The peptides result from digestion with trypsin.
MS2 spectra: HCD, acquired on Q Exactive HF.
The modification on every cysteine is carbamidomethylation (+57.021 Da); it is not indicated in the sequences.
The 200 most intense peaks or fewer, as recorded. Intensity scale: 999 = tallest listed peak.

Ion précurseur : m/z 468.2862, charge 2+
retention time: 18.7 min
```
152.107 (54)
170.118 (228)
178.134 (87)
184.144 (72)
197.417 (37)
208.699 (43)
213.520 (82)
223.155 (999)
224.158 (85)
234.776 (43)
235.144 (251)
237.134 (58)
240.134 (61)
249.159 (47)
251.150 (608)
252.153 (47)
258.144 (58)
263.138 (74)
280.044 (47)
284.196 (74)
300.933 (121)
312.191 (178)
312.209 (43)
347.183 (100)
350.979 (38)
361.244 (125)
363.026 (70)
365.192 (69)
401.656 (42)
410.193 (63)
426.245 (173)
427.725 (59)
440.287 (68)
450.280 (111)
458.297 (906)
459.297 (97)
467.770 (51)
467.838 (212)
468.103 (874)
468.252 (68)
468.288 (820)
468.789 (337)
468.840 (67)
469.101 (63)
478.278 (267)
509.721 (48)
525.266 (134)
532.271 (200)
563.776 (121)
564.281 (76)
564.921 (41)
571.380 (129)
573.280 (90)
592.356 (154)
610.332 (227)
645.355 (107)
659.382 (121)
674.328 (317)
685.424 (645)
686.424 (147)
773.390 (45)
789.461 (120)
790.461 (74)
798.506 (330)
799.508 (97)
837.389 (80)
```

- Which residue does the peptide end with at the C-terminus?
  Lysine [K].

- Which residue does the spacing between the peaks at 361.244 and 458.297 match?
  The residue mass of proline (P) is 97.053, which matches the gap of 97.053.

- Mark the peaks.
  361.244 is y2 +K(+86.04)K; 458.297 is y3 +P; 571.380 is y4 +L; 685.424 is y5 +N; 798.506 is y6 +I; 251.150 is b2 +HI; 365.192 is b3 +N; 478.278 is b4 +L; 789.461 is b6 +PK(+86.04); 440.287 is y3-H2O; 347.183 is b3-H2O; 223.155 is a2; 450.280 is a4; 468.288 is prec++; 284.196 is int PK(+86.04)-CO; 312.191 is int PK(+86.04); 224.158 is a2 13C; 252.153 is b2 13C; 459.297 is y3 13C; 468.789 is prec++ 13C; 686.424 is y5 13C; 790.461 is b6 13C; 799.508 is y6 13C

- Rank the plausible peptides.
  HINLPK(+86.04)K
Reliability: fairly confident, 90%